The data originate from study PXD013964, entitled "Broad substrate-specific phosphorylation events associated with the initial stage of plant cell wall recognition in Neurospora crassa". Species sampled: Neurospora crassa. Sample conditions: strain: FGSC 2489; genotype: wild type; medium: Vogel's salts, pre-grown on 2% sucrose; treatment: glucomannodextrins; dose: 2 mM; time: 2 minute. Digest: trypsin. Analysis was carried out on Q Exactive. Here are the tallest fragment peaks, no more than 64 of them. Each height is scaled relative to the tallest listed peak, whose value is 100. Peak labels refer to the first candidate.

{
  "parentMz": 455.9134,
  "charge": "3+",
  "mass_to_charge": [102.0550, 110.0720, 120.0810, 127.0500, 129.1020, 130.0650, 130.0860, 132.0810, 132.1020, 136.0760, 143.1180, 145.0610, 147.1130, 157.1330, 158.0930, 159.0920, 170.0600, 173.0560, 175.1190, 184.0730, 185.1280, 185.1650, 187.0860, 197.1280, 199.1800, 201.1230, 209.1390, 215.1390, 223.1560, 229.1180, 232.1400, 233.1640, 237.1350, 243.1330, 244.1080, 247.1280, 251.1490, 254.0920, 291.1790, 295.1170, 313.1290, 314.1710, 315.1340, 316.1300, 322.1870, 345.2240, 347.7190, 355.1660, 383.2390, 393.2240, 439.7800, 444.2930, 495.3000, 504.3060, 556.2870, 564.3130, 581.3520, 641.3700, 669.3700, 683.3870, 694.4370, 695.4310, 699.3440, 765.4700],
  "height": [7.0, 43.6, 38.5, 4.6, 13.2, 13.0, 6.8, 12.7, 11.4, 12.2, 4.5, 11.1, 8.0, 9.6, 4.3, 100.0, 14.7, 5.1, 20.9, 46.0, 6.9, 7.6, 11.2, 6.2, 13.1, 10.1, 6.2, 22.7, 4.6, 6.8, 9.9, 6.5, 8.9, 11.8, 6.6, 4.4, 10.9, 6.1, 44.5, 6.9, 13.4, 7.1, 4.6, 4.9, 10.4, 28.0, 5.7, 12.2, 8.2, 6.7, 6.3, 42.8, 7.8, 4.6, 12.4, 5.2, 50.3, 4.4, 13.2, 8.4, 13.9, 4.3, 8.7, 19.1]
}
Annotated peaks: 102.0550 = imm. E | 110.0720 = imm. H | 145.0610 = a2 | 157.1330 = int LA-CO | 158.0930 = y1-NH3 | 159.0920 = imm. W | 173.0560 = b2 | 175.1190 = y1 | 185.1280 = int LA | 209.1390 = int HV-CO | 215.1390 = int EL-CO | 223.1560 = int IH-CO | 232.1400 = y2 | 237.1350 = int HV | 243.1330 = int EL | 244.1080 = int GW | 251.1490 = int IH | 291.1790 = y5 2+ | 314.1710 = int ELA | 316.1300 = int WE | 322.1870 = int AIH | 345.2240 = y3 | 347.7190 = y6 2+ | 383.2390 = y7 2+ | 439.7800 = y8 2+ | 444.2930 = y4 | 495.3000 = y9-H2O 2+ | 504.3060 = y9 2+ | 581.3520 = y5 | 694.4370 = y6 | 765.4700 = y7
Candidate: DGWELAIHVLGR (prob. 99%)
PTMs: none; Elemental formula: C62H96N18O17; Bonds covered: 10 of 11; From protein: Nuclear pore complex protein Nup85 (NCU06649, Q7S7I2); Protein positions: 637-648; Residues the ladder does not order: D1-G2